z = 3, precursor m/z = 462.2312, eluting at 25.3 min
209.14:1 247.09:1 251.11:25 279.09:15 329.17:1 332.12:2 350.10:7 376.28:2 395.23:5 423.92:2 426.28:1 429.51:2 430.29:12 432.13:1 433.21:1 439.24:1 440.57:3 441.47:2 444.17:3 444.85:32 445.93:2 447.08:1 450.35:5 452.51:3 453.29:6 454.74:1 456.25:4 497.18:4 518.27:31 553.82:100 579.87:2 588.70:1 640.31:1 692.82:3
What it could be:
1. DYAFVHM[Oxidation]EK[TMT6plex] | 99%
Modified residues: oxidation on M7 and a TMT 6/10/11-plex tag on K9
Matched intensity: 79%
Cleavages seen: 5 of 8
Protein match: RNA-binding protein 14 (RBM14, Q96PK6)
Location: 113-121
Species: Homo sapiens
Observed mass: 1383.672 Da
What each peak is: y1+ (376.28), y4++ (395.23), y5++ (444.85), y6++ (518.27), y7++ (553.82), b2+ (279.09), b3+ (350.10), b4+ (497.18), b3-H2O+ (332.12), a2+ (251.11)

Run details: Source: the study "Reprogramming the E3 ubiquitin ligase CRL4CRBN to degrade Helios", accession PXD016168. Organism of origin: Homo sapiens. Experimental condition: run type: fraction series; strain: Jurkat; material: cells; health: T-cell acute lymphoblastic leukemia cell line; time: 4 hours; tmt channels: vehicle (DMSO) x3, ALV1 1 µM, ALV2 1 µM; fraction: 3. The proteins underwent trypsin digestion. The peptide ions were fragmented by CID; the mass spectrometer was Orbitrap Fusion Lumos. MS2 resolution: low (0.5 m/z tolerance).